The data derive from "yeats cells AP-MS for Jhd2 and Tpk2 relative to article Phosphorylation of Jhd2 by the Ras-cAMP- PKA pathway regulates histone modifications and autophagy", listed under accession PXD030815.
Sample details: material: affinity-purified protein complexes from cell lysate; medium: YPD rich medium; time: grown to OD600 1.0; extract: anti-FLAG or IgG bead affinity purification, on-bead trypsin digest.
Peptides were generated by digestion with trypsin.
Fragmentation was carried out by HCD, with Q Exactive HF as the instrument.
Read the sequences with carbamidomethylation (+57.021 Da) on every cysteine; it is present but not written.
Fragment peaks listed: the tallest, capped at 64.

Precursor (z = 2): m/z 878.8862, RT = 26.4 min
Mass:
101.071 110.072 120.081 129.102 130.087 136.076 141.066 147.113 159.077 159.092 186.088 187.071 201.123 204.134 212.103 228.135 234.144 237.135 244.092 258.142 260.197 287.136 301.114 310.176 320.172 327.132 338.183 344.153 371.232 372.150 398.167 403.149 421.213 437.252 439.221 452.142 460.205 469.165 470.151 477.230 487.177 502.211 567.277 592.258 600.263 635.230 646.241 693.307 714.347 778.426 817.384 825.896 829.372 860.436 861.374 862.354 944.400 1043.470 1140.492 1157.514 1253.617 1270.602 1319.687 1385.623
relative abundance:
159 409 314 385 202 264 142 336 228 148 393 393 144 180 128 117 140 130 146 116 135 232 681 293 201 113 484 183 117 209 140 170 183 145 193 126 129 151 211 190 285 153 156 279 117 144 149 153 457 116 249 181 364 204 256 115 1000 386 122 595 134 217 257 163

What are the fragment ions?
101.071 immonium Q, 120.081 immonium F, 129.102 y1-H2O, 130.087 y1-NH3, 136.076 immonium Y, 147.113 y1, 159.077 a2, 186.088 int. NA, 187.071 b2, 228.135 int. IN, 244.092 int. EN, 301.114 b3, 310.176 y2, 372.150 b4, 421.213 y3-H2O, 439.221 y3, 469.165 b5-H2O, 470.151 b5-NH3, 487.177 b5, 567.277 y4, 600.263 b6, 714.347 y5, 829.372 y6, 944.400 y7, 1043.470 y8, 1140.492 y9-NH3, 1157.514 y9, 1270.602 y10, 1385.623 y11

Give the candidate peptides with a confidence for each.
1. GENADINVN(+0.98)DFQEYK | firm, 99%

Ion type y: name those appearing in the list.
y1, y2, y3, y4, y5, y6, y7, y8, y9, y10 and y11.

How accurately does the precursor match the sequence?
Theory gives m/z 878.8867; the error is then -0.5 ppm.

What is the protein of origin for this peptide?
tRNA(Thr) (cytosine(32)-N(3))-methyltransferase (ABP140, Q08641), residues 103 to 117.